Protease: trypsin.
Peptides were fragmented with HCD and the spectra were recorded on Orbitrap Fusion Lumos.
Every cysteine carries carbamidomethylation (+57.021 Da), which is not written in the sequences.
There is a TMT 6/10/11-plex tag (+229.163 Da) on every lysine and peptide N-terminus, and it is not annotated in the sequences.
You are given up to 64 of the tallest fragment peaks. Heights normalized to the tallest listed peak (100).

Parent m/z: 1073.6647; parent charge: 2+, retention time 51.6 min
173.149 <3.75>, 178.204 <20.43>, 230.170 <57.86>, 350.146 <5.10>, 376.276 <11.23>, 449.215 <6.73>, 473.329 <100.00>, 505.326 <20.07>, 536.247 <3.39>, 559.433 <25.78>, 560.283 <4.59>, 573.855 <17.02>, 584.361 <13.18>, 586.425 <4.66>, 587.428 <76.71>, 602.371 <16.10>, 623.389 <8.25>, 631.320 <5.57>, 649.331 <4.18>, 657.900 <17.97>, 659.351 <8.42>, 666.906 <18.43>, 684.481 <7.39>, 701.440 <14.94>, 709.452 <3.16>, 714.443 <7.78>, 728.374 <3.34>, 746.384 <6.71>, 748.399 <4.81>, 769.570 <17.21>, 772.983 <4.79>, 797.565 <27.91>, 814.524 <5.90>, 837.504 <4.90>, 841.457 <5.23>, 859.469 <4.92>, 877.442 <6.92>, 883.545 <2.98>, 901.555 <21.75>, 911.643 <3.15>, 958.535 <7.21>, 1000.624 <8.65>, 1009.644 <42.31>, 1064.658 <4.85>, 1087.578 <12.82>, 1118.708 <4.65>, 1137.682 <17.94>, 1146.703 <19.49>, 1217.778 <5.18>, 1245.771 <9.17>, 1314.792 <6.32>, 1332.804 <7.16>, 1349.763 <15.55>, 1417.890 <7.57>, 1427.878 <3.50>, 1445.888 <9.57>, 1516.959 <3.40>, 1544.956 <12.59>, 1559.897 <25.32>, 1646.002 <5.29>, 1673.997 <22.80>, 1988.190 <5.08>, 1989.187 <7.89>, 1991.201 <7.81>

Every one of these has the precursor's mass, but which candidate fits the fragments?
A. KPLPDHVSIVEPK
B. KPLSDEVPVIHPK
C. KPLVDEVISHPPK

Option A: KPLPDHVSIVEPK. b and y ions matched to peaks: 25 for A, 9 for B and 9 for C.

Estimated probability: 99%
Labelled peaks: 473.33 = y2 | 587.43 = b1 | 230.17 = cleaved tag | 1009.64 = b5 | 797.57 = b3 | 559.43 = a1 | 1559.90 = y12 | 1674.00 = b11 | 901.56 = y6 | 1146.70 = b6 | 666.91 = b8^2 | 657.90 = b8-H2O^2 | 1137.68 = y8 | 769.57 = a3 | 573.86 = b6^2 | 602.37 = y3 | 1349.76 = y10 | 701.44 = y4 | 584.36 = y3-H2O | 1544.96 = b10 | 376.28 = y1 | 1445.89 = b9 | 1245.77 = b7 | 1000.62 = y7 | 659.35 = int(PLPDHV) | 623.39 = b7^2 | 714.44 = b9-H2O^2 | 1417.89 = a9 | 684.48 = b2 | 1332.80 = b8 | 449.22 = int(PDHV) | 1314.79 = b8-H2O | 814.52 = y5 | 1646.00 = a11 | 1217.78 = a7 | 350.15 = int(PDH) | 837.50 = b11^2 | 1064.66 = parent-H2O^2 | 772.98 = b10^2 | 1118.71 = a6 | 560.28 = int(PLPDH) | 649.33 = int(PDHVSI) | 1427.88 = b9-H2O | 1516.96 = a10 | 536.25 = int(PDHVS) | 883.55 = y6-H2O